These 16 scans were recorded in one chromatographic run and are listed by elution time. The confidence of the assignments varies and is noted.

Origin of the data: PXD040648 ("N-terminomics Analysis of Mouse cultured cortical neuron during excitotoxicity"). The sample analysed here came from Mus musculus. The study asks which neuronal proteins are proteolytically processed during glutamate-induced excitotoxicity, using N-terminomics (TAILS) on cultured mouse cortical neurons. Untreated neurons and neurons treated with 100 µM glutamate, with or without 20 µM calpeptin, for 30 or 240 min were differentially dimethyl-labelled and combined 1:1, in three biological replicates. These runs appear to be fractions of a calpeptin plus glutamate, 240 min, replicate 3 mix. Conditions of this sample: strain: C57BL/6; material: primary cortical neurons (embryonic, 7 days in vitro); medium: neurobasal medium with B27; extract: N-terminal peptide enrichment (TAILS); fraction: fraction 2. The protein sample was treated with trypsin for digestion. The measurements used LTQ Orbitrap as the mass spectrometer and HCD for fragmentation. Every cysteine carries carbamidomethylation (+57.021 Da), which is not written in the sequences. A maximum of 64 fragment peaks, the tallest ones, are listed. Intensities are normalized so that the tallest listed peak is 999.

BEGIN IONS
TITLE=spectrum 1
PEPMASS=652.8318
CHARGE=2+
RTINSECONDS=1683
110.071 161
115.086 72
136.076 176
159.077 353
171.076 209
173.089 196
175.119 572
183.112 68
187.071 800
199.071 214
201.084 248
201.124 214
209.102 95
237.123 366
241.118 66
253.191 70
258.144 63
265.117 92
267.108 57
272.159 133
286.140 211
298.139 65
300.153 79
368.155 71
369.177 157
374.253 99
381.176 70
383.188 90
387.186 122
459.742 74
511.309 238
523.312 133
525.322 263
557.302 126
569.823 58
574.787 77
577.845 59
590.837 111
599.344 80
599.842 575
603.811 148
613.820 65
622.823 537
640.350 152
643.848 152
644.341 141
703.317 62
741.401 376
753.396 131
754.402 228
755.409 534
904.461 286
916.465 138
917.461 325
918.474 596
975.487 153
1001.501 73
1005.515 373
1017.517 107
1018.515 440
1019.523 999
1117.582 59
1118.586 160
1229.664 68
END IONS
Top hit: DAVTYTE[Methyl]HAKR
Conf.: 0.30
Next best: DAVTYTEHAK[Methyl]R (confidence 0.05)
Assignments under the best match: H immonium at 110.071, Y immonium at 136.076, a2 at 159.077, y1 at 175.119, internal-VT-H2O at 183.112, b2 at 187.071, internal-VT at 201.124, internal-HA at 209.102, internal-TY-CO at 237.123, a3 at 258.144, internal-TY at 265.117, internal-AVT at 272.159, b3 at 286.140, b4-H2O at 369.177, y3 at 374.253, b4 at 387.186, y7^2+ at 459.742, y4 at 511.309, y6 at 755.409, y7 at 918.474, y8-H2O at 1001.501, y8 at 1019.523, y9 at 1118.586

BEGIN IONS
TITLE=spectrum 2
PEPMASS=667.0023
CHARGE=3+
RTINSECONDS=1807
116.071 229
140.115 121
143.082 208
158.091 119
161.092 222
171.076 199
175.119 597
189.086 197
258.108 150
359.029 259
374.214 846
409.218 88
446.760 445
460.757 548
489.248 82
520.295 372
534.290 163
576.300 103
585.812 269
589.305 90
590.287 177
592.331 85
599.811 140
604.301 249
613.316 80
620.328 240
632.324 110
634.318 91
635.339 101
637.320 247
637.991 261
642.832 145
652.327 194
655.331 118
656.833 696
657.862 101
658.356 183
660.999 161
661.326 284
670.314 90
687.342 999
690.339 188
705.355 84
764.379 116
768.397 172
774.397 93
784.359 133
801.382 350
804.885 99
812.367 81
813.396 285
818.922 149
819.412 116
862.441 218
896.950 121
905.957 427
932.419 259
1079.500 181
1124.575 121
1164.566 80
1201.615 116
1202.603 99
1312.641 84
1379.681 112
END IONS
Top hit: STSSTK[Dimethyl]SGK[Dimethyl]FMNPTDQAR
Conf.: 0.90
Next best: none
Chemical formula: C83H139N25O30S
From protein: WW domain-binding protein 11 (Wbp11, Q923D5)
Protein positions: 5-22
Assignments: y1-NH3 at 158.091, a2 at 161.092, b2-H2O at 171.076, y1 at 175.119, b2 at 189.086, b3-H2O at 258.108, y3 at 374.214, b9^2+ at 460.757, y4 at 489.248, b10^2+ at 534.290, y5 at 590.287, a6 at 592.331, b11^2+ at 599.811, b6 at 620.328, y17^3+ at 637.991, b12^2+ at 656.833, prec-H2O^3+ at 660.999, prec-NH3^3+ at 661.326, y6-NH3 at 670.314, y6 at 687.342, y12^2+ at 690.339, b13^2+ at 705.355, b8 at 764.379, y13^2+ at 768.397, y7-NH3 at 784.359, y7 at 801.382, b15-NH3^2+ at 804.885, b15^2+ at 813.396, y14^2+ at 818.922, y15^2+ at 862.441, y16-H2O^2+ at 896.950, y16^2+ at 905.957, y8 at 932.419, y9 at 1079.500, b12 at 1312.641, y12 at 1379.681

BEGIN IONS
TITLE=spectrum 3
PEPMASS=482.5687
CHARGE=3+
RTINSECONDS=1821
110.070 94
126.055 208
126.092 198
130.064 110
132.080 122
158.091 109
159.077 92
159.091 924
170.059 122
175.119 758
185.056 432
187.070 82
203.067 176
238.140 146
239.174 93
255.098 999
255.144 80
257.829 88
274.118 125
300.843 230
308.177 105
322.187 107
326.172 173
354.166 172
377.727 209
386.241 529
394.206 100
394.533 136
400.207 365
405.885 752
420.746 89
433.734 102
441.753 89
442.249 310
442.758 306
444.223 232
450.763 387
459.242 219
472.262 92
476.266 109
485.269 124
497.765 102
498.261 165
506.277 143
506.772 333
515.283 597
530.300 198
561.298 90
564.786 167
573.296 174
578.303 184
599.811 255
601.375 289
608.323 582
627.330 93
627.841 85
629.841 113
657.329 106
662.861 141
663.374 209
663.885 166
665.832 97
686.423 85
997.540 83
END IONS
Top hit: DDWEEK[Dimethyl]RHFR
Conf.: 0.90
Next best: none
Chemical formula: C64H92N20O19
Assignments: H immonium at 110.070, y1-NH3 at 158.091, W immonium at 159.091, y1 at 175.119, a2 at 203.067, y4^2+ at 308.177, y2 at 322.187, y5-NH3^2+ at 377.727, y5^2+ at 386.241, y8^3+ at 405.885, y6-H2O^2+ at 441.753, y6-NH3^2+ at 442.249, y6^2+ at 450.763, y3 at 459.242, y7-H2O^2+ at 506.277, y7-NH3^2+ at 506.772, y7^2+ at 515.283, y8-NH3^2+ at 599.811, y8^2+ at 608.323, y9-NH3^2+ at 657.329, y9^2+ at 665.832

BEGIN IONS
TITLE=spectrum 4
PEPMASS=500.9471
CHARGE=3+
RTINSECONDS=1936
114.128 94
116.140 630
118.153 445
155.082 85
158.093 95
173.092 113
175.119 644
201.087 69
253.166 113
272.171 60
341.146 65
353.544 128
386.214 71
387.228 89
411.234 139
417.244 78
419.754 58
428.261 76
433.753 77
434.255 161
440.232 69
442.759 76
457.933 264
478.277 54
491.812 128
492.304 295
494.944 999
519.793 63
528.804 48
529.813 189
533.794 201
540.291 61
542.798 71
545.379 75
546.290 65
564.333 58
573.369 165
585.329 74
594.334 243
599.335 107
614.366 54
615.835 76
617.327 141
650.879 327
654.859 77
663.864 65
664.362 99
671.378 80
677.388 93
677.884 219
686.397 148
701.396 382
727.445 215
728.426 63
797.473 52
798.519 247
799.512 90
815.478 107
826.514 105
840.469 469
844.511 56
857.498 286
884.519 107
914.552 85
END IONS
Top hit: EALEK[Dimethyl]EK[Dimethyl]AEIER
Conf.: 0.85
Next best: none
Chemical formula: C65H113N17O23
From protein: Microfibrillar-associated protein 1A (Mfap1a, C0HKD8)
Protein positions: 295-306
Assignments: y1-NH3 at 158.093, a2 at 173.092, y1 at 175.119, b2 at 201.087, y6^2+ at 387.228, y3 at 417.244, b7-H2O^2+ at 433.753, y10^3+ at 434.255, b7^2+ at 442.759, y11^3+ at 457.933, b8^2+ at 478.277, prec-H2O^3+ at 494.944, y8^2+ at 529.813, b9-H2O^2+ at 533.794, b9^2+ at 542.798, y4 at 546.290, y9-H2O^2+ at 585.329, y9^2+ at 594.334, b5 at 599.335, y5 at 617.327, y10^2+ at 650.879, b11-H2O^2+ at 654.859, b11^2+ at 663.864, b11^2+ isotope at 664.362, y11-H2O^2+ at 677.388, y11-NH3^2+ at 677.884, y11^2+ at 686.397, b7 at 884.519

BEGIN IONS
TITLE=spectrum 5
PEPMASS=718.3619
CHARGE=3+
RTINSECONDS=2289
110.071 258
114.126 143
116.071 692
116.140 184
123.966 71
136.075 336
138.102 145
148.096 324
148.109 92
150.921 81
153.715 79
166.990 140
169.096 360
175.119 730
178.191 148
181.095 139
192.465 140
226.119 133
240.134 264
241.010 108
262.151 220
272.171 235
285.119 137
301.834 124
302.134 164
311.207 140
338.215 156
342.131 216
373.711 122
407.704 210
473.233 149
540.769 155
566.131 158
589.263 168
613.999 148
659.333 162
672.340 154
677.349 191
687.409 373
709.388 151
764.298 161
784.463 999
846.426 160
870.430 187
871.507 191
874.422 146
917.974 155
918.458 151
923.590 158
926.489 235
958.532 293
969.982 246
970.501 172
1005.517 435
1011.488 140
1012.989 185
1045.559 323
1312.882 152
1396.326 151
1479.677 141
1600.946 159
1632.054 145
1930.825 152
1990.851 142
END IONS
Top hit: [Dimethyl]-DASPGRGSHSQSSSPGALTLGR
Conf.: 0.40
Next best: none
Assignments: H immonium at 110.071, a1 at 116.071, y1 at 175.119, internal-PGA at 226.119, b3 at 302.134, b12-H2O^2+ at 589.263, y7 at 687.409, y8 at 784.463, y9 at 871.507, y19-NH3^2+ at 917.974, y19^2+ at 926.489, y10 at 958.532, y20^2+ at 969.982, y21^2+ at 1005.517, y11 at 1045.559

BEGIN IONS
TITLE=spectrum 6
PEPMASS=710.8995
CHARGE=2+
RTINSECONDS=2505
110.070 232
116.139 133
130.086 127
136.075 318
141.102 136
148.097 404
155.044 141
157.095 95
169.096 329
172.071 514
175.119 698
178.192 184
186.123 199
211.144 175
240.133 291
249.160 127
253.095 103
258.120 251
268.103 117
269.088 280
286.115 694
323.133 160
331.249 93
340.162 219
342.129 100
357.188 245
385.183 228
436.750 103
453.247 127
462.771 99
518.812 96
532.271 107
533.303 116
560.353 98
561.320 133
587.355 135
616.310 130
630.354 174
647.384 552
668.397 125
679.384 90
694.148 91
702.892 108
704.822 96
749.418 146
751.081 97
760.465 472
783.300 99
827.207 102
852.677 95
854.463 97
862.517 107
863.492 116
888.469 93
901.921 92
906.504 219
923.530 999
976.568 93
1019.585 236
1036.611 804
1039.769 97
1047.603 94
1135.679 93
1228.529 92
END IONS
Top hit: GNNVLYISTQK[Dimethyl]R
Conf.: 0.90
Next best: none
Chemical formula: C62H105N19O19
From protein: U6 snRNA-associated Sm-like protein LSm6 (Lsm6, P62313)
Protein positions: 67-78
Assignments: Y immonium at 136.075, b2-NH3 at 155.044, b2 at 172.071, y1 at 175.119, a3 at 258.120, b3-H2O at 268.103, b3-NH3 at 269.088, b3 at 286.115, y2 at 331.249, a4 at 357.188, b4 at 385.183, y8^2+ at 518.812, y4 at 560.353, y5-NH3 at 630.354, y5 at 647.384, y6 at 760.465, y7-NH3 at 906.504, y7 at 923.530, y8-NH3 at 1019.585, y8 at 1036.611, y9 at 1135.679

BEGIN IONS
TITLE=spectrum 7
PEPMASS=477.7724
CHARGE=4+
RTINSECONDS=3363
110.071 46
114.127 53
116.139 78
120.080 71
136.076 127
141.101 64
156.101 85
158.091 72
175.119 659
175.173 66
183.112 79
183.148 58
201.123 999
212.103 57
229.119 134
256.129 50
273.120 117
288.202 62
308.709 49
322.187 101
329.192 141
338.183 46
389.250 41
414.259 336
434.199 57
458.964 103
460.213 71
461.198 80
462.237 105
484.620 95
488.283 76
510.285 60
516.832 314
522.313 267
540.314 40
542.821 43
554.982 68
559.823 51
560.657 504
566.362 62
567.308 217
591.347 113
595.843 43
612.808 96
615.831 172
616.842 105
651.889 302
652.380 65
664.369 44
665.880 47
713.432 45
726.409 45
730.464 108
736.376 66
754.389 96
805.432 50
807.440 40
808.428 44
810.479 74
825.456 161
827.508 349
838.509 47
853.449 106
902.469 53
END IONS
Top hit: DLDINRPGTVPNAK[Dimethyl]TLR
Conf.: 0.85
Next best: none
Chemical formula: C82H142N26O26
From protein: Protein NDRG4 (Ndrg4, Q8BTG7)
Protein positions: 210-226
Assignments: y1-NH3 at 158.091, y1 at 175.119, a2 at 201.123, internal-PN at 212.103, b2 at 229.119, internal-PGT at 256.129, y2 at 288.202, y5^2+ at 308.709, y3 at 389.250, y7^2+ at 414.259, y13^3+ at 484.620, y14^3+ at 522.313, internal-PNAK[Dimethyl]T at 540.314, y10^2+ at 542.821, y15^3+ at 560.657, y11^2+ at 591.347, y6-NH3 at 713.432, y6 at 730.464, y7-NH3 at 810.479, y7 at 827.508

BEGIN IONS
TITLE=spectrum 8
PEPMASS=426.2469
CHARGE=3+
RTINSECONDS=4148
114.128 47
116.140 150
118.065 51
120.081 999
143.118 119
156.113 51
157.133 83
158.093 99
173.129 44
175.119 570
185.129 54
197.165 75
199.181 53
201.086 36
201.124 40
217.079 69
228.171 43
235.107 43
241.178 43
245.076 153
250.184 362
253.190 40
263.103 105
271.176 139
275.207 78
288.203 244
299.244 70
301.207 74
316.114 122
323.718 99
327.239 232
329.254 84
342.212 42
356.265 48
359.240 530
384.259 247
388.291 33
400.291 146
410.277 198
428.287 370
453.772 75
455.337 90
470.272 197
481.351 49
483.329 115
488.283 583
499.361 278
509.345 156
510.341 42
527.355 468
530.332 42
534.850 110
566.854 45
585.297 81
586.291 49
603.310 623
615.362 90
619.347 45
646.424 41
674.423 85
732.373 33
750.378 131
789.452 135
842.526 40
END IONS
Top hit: GLK[Dimethyl]TVFDEAIR
Conf.: 0.85
Next best: none
Chemical formula: C58H97N15O17
Assignments: F immonium at 120.081, a2 at 143.118, internal-AI-CO at 157.133, y1-NH3 at 158.093, internal-TV-CO at 173.129, y1 at 175.119, internal-AI at 185.129, internal-EA at 201.086, internal-TV at 201.124, internal-FD-CO at 235.107, internal-DE at 245.076, internal-FD at 263.103, y2-NH3 at 271.176, y2 at 288.203, a3 at 299.244, internal-DEA at 316.114, b3 at 327.239, y3-NH3 at 342.212, y3 at 359.240, a4 at 400.291, b4-H2O at 410.277, b4 at 428.287, y4-H2O at 470.272, y4 at 488.283, a5 at 499.361, b5-H2O at 509.345, b5 at 527.355, y5-H2O at 585.297, y5 at 603.310, a6 at 646.424, b6 at 674.423, y6-H2O at 732.373, y6 at 750.378, b7 at 789.452

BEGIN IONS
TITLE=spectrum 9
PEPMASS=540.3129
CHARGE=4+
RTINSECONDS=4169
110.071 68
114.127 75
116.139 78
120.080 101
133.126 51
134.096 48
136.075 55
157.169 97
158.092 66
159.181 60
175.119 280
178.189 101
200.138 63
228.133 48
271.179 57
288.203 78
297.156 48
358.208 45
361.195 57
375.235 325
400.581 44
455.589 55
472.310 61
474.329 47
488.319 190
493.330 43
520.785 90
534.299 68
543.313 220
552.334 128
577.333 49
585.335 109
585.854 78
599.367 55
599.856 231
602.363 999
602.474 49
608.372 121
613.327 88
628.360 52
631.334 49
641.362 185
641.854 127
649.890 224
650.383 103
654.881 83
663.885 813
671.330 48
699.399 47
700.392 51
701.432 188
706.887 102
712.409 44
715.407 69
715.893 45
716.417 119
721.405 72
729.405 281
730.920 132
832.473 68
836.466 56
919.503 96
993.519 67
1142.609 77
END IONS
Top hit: [Dimethyl]-K[Dimethyl]ISSPTGSK[Dimethyl]DLQMVNISLR
Conf.: 0.90
Next best: none
Chemical formula: C94H168N26O29S
From protein: Prohibitin-2 (Phb2, O35129)
Protein positions: 89-107
Assignments: a1 at 157.169, y1-NH3 at 158.092, y1 at 175.119, internal-NI-CO at 200.138, internal-NI at 228.133, y2-NH3 at 271.179, y2 at 288.203, y3-NH3 at 358.208, y3 at 375.235, b4 at 472.310, y4 at 488.319, b10^2+ at 543.313, b5-NH3 at 552.334, y5-NH3 at 585.335, b11^2+ at 599.856, y5 at 602.363, b12-H2O^2+ at 654.881, b12^2+ at 663.885, y6 at 701.432, b13^2+ at 729.405, y7 at 832.473

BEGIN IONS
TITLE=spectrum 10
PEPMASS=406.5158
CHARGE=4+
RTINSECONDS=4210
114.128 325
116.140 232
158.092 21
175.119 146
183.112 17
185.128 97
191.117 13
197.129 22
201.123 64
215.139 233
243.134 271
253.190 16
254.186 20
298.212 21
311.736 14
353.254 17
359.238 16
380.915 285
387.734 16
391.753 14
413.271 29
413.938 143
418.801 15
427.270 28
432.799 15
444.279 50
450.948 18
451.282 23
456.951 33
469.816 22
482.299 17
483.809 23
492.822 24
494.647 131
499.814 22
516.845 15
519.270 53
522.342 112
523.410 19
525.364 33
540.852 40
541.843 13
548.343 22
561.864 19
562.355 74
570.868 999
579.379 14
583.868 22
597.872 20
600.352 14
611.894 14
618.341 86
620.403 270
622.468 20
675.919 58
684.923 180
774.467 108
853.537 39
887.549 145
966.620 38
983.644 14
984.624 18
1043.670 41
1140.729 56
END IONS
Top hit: [Dimethyl]-ILEVPK[Dimethyl]LK[Dimethyl]VCALR
Conf.: 0.90
Next best: none
Chemical formula: C76H139N19O17S
From protein: Large ribosomal subunit protein eL18 (Rpl18, P35980)
Protein positions: 92-104
Assignments: a1 at 114.128, y1-NH3 at 158.092, y1 at 175.119, internal-AL at 185.128, internal-VP at 197.129, internal-LE-CO at 215.139, internal-LE at 243.134, internal-PK[Dimethyl] at 254.186, internal-VPK[Dimethyl] at 353.254, y3 at 359.238, y9^3+ at 380.915, y6^2+ at 387.734, y10^3+ at 413.938, y7^2+ at 444.279, y11^3+ at 456.951, internal-EVPK[Dimethyl] at 482.299, y12^3+ at 494.647, y4 at 519.270, y8^2+ at 522.342, b5-H2O at 562.355, y9^2+ at 570.868, y10-NH3^2+ at 611.894, y5 at 618.341, y10^2+ at 620.403, internal-PK[Dimethyl]LK[Dimethyl]V at 622.468, y11-H2O^2+ at 675.919, y11^2+ at 684.923, y6 at 774.467, y7 at 887.549, y8 at 1043.670, y9 at 1140.729

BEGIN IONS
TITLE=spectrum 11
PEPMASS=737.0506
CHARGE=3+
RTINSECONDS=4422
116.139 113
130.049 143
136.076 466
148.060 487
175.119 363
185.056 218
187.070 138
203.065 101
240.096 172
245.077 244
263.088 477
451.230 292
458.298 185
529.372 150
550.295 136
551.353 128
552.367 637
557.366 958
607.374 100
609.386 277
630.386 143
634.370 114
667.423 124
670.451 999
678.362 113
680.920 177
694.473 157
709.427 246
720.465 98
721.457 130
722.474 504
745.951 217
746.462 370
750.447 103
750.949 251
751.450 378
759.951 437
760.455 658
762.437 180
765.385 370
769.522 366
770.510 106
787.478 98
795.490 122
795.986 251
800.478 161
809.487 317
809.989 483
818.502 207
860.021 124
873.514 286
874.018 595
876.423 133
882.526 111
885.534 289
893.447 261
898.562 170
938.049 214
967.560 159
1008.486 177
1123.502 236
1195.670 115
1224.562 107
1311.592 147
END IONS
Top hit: K[Dimethyl]TSLVIVESTDDQSQVFER
Conf.: 0.85
Next best: none
Chemical formula: C95H157N25O35
From protein: Ankyrin-2 (Ank2, Q8C8R3)
Protein positions: 3784-3802
Assignments: y1 at 175.119, y3 at 451.230, b4 at 458.298, a5 at 529.372, y4 at 550.295, b5 at 557.366, b6 at 670.451, y5 at 678.362, y6 at 765.385, b7 at 769.522, y15^2+ at 876.423, y7 at 893.447, b8 at 898.562, y8 at 1008.486, y9 at 1123.502, y10 at 1224.562, y11 at 1311.592

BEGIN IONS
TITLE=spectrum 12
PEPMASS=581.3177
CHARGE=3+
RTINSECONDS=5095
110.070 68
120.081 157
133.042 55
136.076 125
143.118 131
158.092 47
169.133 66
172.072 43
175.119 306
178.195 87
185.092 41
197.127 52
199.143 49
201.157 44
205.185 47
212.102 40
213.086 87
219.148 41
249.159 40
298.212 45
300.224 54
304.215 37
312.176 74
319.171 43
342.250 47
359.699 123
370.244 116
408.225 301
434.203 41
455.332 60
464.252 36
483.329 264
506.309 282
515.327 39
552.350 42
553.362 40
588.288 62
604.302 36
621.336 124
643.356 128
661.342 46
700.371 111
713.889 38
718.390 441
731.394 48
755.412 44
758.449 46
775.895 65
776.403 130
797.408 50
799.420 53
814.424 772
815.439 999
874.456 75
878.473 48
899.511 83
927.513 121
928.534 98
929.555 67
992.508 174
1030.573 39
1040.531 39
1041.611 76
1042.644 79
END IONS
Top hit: K[Dimethyl]NVLCGNIPPDLFAR
Conf.: 0.85
Next best: none
Chemical formula: C78H128N22O21S
From protein: Transcription elongation factor A protein 1 (Tcea1, P10711)
Protein positions: 208-222
Assignments: F immonium at 120.081, C(cam) immonium at 133.042, y1-NH3 at 158.092, internal-GN at 172.072, y1 at 175.119, internal-PD-CO at 185.092, internal-PD at 213.086, a3 at 342.250, y6^2+ at 359.699, b3 at 370.244, y7^2+ at 408.225, a4 at 455.332, b8^2+ at 464.252, b4 at 483.329, y4 at 506.309, y5-NH3 at 604.302, y5 at 621.336, b5 at 643.356, y6 at 718.390, b7-NH3 at 797.408, b7 at 814.424, y7 at 815.439, a8 at 899.511, b8 at 927.513, y8 at 928.534

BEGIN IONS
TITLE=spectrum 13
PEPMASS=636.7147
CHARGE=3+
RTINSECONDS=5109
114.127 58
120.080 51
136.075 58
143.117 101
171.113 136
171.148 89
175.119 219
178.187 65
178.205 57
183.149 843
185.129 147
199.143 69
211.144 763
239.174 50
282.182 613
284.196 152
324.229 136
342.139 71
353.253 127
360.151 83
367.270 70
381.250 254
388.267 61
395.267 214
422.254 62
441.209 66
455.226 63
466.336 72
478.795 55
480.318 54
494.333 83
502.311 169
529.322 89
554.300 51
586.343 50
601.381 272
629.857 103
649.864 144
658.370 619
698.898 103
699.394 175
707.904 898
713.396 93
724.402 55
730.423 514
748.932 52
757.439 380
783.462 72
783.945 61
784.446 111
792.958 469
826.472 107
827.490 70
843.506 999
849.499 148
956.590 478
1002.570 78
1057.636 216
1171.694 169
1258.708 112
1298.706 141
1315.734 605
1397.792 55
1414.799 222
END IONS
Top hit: LPLAVVGSNTIIEVNGK[Dimethyl]R
Conf.: 0.90
Next best: none
Chemical formula: C85H150N24O25
From protein: Septin-7 (Septin7, O55131)
Protein positions: 243-260
Assignments: internal-AV-CO at 143.117, internal-AV at 171.113, internal-VV-CO at 171.148, y1 at 175.119, a2 at 183.149, internal-LA at 185.129, internal-VV at 199.143, b2 at 211.144, internal-PLA at 282.182, internal-LAV at 284.196, b3 at 324.229, internal-GSNT at 360.151, a4 at 367.270, internal-PLAV at 381.250, y3 at 388.267, b4 at 395.267, y7^2+ at 422.254, a5 at 466.336, y8^2+ at 478.795, internal-PLAVV at 480.318, b5 at 494.333, y4 at 502.311, y9^2+ at 529.322, y10^2+ at 586.343, y5 at 601.381, y11^2+ at 629.857, y12^2+ at 658.370, y13-H2O^2+ at 698.898, y13-NH3^2+ at 699.394, y13^2+ at 707.904, y6-NH3 at 713.396, y6 at 730.423, y14-NH3^2+ at 748.932, y14^2+ at 757.439, y15-H2O^2+ at 783.945, y15-NH3^2+ at 784.446, y15^2+ at 792.958, y7-NH3 at 826.472, y7 at 843.506, y16^2+ at 849.499, y8 at 956.590, y9 at 1057.636, y11 at 1258.708, y12-NH3 at 1298.706, y12 at 1315.734, y13 at 1414.799

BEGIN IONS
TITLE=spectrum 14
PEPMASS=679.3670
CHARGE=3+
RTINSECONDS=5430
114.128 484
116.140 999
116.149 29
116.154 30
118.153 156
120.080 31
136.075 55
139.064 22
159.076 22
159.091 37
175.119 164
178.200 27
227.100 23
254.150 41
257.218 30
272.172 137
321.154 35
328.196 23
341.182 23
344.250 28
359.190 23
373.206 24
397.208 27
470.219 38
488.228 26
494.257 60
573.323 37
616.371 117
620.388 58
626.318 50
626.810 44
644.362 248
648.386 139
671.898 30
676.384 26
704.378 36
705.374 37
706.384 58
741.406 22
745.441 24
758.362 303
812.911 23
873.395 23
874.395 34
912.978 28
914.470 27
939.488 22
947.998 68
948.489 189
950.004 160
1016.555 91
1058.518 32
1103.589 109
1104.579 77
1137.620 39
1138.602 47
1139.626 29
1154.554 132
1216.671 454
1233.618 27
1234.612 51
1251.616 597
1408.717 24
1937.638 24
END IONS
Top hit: [Dimethyl]-LASLSEK[Dimethyl]PPAIDWAYYR
Conf.: 0.40
Next best: none
Assignments: a1 at 114.128, Y immonium at 136.075, W immonium at 159.091, y1 at 175.119, y2-NH3 at 321.154, internal-PAID at 397.208, y10^2+ at 626.318, y11^2+ at 704.378, y5 at 758.362, y6 at 873.395, y16-NH3^2+ at 939.488, y16^2+ at 947.998, y9 at 1154.554, y10-H2O at 1233.618, y10-NH3 at 1234.612, y10 at 1251.616

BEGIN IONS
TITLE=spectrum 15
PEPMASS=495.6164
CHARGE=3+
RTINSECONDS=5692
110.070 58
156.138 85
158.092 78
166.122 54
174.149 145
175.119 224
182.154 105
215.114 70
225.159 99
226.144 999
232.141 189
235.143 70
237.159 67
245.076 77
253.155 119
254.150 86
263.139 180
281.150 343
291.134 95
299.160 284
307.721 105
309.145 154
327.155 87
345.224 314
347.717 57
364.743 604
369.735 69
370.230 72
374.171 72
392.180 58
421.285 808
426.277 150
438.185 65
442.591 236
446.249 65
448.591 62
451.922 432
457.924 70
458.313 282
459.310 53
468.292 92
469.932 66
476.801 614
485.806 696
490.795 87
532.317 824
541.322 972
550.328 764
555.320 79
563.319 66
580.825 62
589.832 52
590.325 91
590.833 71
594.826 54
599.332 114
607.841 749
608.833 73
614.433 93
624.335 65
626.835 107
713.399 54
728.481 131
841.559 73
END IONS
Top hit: AEVVDEIAAKLGLR isolated at M+1
Conf.: 0.50
Next best: none
Assignments: y1-NH3 at 158.092, y1 at 175.119, y3 at 345.224, y7^2+ at 364.743, y8^2+ at 421.285, y4 at 458.313, y9-H2O^2+ at 476.801, y9^2+ at 485.806, b12-H2O^2+ at 589.832, b12-NH3^2+ at 590.325, y7 at 728.481, y8 at 841.559

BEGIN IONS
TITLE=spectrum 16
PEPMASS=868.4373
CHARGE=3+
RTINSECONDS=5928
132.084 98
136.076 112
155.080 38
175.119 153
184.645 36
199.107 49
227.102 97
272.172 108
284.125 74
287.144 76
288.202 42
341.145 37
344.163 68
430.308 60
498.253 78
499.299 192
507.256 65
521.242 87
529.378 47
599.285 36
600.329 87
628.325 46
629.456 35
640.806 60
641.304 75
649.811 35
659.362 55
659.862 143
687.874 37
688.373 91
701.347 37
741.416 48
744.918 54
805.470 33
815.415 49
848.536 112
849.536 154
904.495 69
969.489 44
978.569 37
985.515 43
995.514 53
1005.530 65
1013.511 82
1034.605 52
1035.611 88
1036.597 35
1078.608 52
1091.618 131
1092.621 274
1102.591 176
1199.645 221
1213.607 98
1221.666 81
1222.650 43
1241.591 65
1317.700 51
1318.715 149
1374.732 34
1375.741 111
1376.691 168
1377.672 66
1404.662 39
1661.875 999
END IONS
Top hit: MLDR[Dimethyl]DVGPTPMYPPTYLEPGIGR
Conf.: 0.35
Next best: none
Assignments: Y immonium at 136.076, y1 at 175.119, internal-EPG at 284.125, b9-H2O^2+ at 498.253, y5 at 499.299, b9^2+ at 507.256, y11^2+ at 600.329, b5-H2O at 641.304, internal-PPTYLE at 701.347, y7 at 741.416, b7 at 815.415, y8 at 904.495, a9 at 985.515, b9-H2O at 995.514, y9 at 1005.530, b9 at 1013.511, y10 at 1102.591, y11 at 1199.645, a11 at 1213.607, b11 at 1241.591, b12 at 1404.662